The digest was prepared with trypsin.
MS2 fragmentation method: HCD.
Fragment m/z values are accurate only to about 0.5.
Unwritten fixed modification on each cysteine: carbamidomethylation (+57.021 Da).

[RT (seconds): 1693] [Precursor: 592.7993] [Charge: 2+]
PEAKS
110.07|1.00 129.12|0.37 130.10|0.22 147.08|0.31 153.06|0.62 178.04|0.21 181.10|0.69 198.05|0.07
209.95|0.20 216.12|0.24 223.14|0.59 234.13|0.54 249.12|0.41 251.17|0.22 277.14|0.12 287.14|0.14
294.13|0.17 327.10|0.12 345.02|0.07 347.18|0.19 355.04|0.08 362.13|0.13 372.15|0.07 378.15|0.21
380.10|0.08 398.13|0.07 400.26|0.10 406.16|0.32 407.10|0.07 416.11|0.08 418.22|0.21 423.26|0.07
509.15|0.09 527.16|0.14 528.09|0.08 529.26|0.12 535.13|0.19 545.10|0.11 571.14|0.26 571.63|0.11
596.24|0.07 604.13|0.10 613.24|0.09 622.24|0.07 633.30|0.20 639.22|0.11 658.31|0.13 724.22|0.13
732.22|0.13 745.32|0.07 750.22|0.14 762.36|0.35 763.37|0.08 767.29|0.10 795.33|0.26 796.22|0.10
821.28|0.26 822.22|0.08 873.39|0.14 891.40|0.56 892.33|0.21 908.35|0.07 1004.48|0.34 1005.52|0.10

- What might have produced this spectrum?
  [Carbamyl]-HIEESQALSK
Certainty: highly likely, 90%

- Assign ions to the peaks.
  y(1) (147.08); y(2) (234.13); y(3) (347.18); y(4) (418.22); y(6) (633.30); y(7) (762.36); y(8) (891.40); y(9) (1004.48); b(1) (181.10); b(2) (294.13); b(3) (423.26); b(5) (639.22); b(6) (767.29); y(1)-H2O (129.12); y(2)-H2O (216.12); y(4)-H2O (400.26); y(5)-NH3 (529.26); y(7)-NH3 (745.32); y(8)-H2O (873.39); b(5)-NH3 (622.24); b(6)-NH3 (750.22); b(7)-NH3 (821.28); a(1) (153.06); immonium H (110.07); y(7) M+1 (763.37); b(7)-NH3 M+1 (822.22); y(8) M+1 (892.33); y(9) M+1 (1005.52)

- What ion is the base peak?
  m/z 110.07 is identified as immonium H, representing the immonium ion of histidine.

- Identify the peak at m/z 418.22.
  Assignment for m/z 418.22: y(4), i.e. the last 4 residues (ALSK), charge 1+.

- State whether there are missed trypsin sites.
  None.